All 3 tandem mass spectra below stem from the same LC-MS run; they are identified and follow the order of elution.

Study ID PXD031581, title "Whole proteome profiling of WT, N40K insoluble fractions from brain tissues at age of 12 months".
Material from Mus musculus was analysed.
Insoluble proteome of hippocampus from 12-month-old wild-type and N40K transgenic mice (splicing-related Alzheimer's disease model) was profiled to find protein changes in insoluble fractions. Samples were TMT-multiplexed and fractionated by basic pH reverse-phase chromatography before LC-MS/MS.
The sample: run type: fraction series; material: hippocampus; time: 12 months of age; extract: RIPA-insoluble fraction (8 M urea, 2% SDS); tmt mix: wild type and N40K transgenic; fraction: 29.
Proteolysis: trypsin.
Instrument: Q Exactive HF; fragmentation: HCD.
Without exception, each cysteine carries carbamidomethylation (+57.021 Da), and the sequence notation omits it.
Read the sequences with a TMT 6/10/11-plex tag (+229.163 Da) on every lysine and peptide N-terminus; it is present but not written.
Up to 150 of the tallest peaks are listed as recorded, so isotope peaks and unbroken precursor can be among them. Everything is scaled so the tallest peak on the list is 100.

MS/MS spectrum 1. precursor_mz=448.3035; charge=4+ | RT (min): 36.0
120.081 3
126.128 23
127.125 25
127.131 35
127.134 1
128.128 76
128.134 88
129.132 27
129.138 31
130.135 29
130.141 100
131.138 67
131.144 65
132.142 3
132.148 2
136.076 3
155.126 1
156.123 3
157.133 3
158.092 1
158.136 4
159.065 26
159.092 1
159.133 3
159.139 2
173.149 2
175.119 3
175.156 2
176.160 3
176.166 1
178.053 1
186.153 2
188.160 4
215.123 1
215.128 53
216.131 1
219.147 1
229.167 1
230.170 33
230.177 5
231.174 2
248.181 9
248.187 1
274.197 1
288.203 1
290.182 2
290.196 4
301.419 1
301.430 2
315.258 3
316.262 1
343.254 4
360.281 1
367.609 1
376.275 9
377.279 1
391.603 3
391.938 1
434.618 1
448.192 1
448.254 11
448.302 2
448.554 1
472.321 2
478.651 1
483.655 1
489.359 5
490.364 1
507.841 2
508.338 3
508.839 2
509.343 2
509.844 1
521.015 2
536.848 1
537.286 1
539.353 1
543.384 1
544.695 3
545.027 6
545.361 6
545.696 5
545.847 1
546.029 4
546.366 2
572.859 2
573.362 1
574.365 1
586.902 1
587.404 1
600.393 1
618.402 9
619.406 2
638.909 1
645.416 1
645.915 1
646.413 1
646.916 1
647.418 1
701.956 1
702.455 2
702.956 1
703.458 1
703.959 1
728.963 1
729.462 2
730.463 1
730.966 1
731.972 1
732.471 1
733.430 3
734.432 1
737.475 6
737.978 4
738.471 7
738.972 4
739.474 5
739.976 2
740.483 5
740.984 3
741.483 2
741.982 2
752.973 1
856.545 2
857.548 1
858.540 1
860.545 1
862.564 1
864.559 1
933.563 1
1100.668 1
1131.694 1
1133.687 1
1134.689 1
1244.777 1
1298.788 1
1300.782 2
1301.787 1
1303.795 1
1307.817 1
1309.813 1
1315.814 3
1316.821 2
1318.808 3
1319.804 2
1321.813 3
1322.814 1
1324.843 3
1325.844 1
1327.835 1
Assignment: IKKDELK
ID confidence: strong
Matched intensity: 68%
Ions assigned:
376.275,y1
489.359,y2
618.402,y3
733.430,y4
545.847,y5++
343.254,b1
586.902,b4++
391.603,b4+++
434.618,b5+++
600.393,y3-H2O
315.258,a1
448.302,precursor++++
230.170,tag ion
126.128,tag reporter
127.125,tag reporter
127.131,tag reporter
127.134,tag reporter
128.128,tag reporter
128.134,tag reporter
129.132,tag reporter
129.138,tag reporter
130.135,tag reporter
130.141,tag reporter
131.138,tag reporter
131.144,tag reporter
132.142,tag reporter M+1
132.148,tag reporter M+1
231.174,tag ion M+1
316.262,a1 M+1
377.279,y1 M+1
391.938,b4+++ M+1
448.554,precursor++++ M+1
490.364,y2 M+1
619.406,y3 M+1
734.432,y4 M+1

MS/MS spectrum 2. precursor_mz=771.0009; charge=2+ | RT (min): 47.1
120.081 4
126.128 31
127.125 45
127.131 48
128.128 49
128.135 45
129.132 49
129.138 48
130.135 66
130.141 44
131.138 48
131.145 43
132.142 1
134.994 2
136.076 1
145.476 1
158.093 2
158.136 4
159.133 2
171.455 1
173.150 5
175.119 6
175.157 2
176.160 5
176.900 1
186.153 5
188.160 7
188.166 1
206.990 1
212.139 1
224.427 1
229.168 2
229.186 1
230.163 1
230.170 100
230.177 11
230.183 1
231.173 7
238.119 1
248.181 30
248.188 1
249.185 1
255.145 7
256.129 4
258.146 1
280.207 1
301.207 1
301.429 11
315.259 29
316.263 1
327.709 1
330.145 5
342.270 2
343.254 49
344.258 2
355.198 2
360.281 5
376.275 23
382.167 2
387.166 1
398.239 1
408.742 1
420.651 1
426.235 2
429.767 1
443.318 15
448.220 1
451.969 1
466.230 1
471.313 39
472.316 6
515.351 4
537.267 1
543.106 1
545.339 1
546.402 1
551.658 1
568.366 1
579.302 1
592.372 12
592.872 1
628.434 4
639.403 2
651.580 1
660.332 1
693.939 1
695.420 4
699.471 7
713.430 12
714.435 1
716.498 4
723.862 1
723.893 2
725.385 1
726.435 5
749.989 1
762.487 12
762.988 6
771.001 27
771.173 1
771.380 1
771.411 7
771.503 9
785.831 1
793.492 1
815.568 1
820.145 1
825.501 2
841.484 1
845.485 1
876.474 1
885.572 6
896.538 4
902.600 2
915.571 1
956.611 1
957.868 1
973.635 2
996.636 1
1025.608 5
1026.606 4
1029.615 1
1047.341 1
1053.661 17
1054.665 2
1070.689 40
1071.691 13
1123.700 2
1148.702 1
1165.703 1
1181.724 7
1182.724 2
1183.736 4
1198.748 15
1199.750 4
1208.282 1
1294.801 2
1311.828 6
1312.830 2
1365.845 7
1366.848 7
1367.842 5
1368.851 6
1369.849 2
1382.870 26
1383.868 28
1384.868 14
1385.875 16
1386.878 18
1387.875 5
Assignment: LQPASVALRK
ID confidence: very strong
Matched intensity: 72%
Ions assigned:
376.275,y1
716.498,y4
815.568,y5
902.600,y6
973.635,y7
1070.689,y8
1198.748,y9
343.254,b1
471.313,b2
568.366,b3
639.403,b4
726.435,b5
825.501,b6
896.538,b7
515.351,y2-NH3
628.434,y3-NH3
699.471,y4-NH3
885.572,y6-NH3
956.611,y7-NH3
1053.661,y8-NH3
1181.724,y9-NH3
1148.702,b9-NH3
315.259,a1
443.318,a2
762.487,precursor-NH3++
771.001,precursor++
238.119,internal PAS-H2O
256.129,internal PAS
258.146,internal ASV
355.198,internal PASV
426.235,internal PASVA
230.170,tag ion
126.128,tag reporter
127.125,tag reporter
127.131,tag reporter
128.128,tag reporter
128.135,tag reporter
129.132,tag reporter
129.138,tag reporter
130.135,tag reporter
130.141,tag reporter
131.138,tag reporter
131.145,tag reporter
132.142,tag reporter M+1
231.173,tag ion M+1
316.263,a1 M+1
344.258,b1 M+1
472.316,b2 M+1
762.988,precursor-NH3++ M+1
1054.665,y8-NH3 M+1
1071.691,y8 M+1
1182.724,y9-NH3 M+1
1199.750,y9 M+1

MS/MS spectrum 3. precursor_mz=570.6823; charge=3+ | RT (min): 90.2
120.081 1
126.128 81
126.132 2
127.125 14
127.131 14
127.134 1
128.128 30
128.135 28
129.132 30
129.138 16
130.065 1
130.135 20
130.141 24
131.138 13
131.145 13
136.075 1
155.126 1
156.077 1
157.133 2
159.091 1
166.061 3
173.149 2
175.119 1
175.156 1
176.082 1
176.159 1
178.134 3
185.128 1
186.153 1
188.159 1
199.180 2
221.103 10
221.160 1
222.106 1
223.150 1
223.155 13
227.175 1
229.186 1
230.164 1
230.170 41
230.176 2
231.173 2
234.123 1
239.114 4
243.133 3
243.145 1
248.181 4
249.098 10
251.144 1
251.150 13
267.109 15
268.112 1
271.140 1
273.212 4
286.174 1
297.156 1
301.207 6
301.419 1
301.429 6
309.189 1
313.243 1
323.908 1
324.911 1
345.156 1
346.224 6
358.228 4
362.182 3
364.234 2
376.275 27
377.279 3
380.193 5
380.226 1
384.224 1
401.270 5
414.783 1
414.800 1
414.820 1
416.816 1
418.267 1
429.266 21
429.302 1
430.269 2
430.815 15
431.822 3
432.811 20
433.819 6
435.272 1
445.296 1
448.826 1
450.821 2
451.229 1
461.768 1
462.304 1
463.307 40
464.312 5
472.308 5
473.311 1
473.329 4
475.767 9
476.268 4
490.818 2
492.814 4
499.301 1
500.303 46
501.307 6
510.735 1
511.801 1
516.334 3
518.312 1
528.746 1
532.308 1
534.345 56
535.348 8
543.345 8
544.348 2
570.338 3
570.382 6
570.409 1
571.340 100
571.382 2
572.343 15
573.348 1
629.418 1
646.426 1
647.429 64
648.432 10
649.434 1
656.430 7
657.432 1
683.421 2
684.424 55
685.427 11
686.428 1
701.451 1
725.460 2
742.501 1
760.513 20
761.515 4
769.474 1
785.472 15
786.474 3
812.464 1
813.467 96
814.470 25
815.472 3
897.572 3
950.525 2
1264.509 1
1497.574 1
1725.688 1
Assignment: AGAAALEHLLASK
ID confidence: very strong
Matched intensity: 78%
Ions assigned:
376.275,y1
463.307,y2
534.345,y3
647.429,y4
760.513,y5
897.572,y6
301.207,b1
358.228,b2
429.266,b3
500.303,b4
684.424,b6
813.467,b7
950.525,b8
475.767,b8++
532.308,b9++
445.296,y2-H2O
223.155,y2-H2O++
516.334,y3-H2O
629.418,y4-H2O
742.501,y5-H2O
273.212,a1
401.270,a3
472.308,a4
656.430,a6
785.472,a7
157.133,internal AL-CO
185.128,internal AL
199.180,internal LL-CO
227.175,internal LL
239.114,internal EH-CO
243.133,internal LE
249.098,internal EH-H2O
251.150,internal HL
267.109,internal EH
271.140,internal GAAA
362.182,internal LEH-H2O
364.234,internal HLL
380.193,internal LEH
435.272,internal HLLA
451.229,internal ALEH
230.170,tag ion
126.128,tag reporter
126.132,tag reporter
127.125,tag reporter
127.131,tag reporter
127.134,tag reporter
128.128,tag reporter
128.135,tag reporter
129.132,tag reporter
129.138,tag reporter
130.135,tag reporter
130.141,tag reporter
131.138,tag reporter
131.145,tag reporter
231.173,tag ion M+1
268.112,internal EH M+1
377.279,y1 M+1
430.269,b3 M+1
464.312,y2 M+1
473.311,a4 M+1
476.268,b8++ M+1
501.307,b4 M+1
535.348,y3 M+1
648.432,y4 M+1
649.434,y4 M+2
657.432,a6 M+1
685.427,b6 M+1
686.428,b6 M+2
761.515,y5 M+1
786.474,a7 M+1
814.470,b7 M+1
815.472,b7 M+2